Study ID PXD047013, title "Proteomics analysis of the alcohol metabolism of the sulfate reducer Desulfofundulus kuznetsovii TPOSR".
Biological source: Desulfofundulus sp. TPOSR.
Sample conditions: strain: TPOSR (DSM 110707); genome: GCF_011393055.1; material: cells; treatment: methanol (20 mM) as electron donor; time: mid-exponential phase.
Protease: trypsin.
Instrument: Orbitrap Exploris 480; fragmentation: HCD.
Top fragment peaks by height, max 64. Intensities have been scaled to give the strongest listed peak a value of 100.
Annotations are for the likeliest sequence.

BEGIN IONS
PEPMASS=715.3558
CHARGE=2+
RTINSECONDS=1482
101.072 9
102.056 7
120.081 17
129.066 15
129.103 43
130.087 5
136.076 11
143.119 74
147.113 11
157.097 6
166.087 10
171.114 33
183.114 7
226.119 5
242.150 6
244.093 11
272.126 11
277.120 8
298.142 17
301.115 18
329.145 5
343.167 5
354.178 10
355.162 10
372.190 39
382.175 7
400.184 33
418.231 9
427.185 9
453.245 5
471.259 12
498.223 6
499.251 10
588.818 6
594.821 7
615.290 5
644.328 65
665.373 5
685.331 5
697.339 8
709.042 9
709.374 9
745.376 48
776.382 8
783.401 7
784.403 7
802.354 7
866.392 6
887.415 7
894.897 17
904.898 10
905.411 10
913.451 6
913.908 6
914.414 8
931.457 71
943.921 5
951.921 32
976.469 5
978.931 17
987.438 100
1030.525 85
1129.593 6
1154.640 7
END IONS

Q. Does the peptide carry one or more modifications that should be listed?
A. No modification to report.

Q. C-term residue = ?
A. Lysine, written K.

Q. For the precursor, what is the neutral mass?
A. The value is 1428.697 Da, the product of (m/z − 1.00728) and 2.

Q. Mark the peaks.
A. [(147.11, "y1 +K"), (418.23, "y4 +AEA"), (644.33, "y6 +PE"), (745.38, "y7 +T"), (931.46, "y8 +W"), (1030.53, "y9 +V"), (1129.59, "y10 +V"), (129.07, "b2 +GA"), (244.09, "b3 +D"), (301.12, "b4 +G"), (400.18, "b5 +V"), (499.25, "b6 +V"), (685.33, "b7 +W"), (129.10, "y1-18"), (130.09, "y1-17"), (913.45, "y8-18"), (382.18, "b5-18"), (101.07, "a2"), (372.19, "a5"), (471.26, "a6"), (272.13, "int(DGV)"), (298.14, "int(PEA)"), (427.19, "int(PEAE)"), (498.22, "int(PEAEA)"), (102.06, "immonium E")]

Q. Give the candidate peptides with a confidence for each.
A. GADGVVWTPEAEAK 99%

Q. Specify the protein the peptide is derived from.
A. Formate--tetrahydrofolate ligase (fhs, A0A1M6DXT7, Desulfofundulus thermosubterraneus), residues 485 to 498.

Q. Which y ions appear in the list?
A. y1, y4, y6, y7, y8, y9 and y10.

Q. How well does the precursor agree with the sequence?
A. The error is +6.0 ppm relative to the theoretical m/z of 715.3515.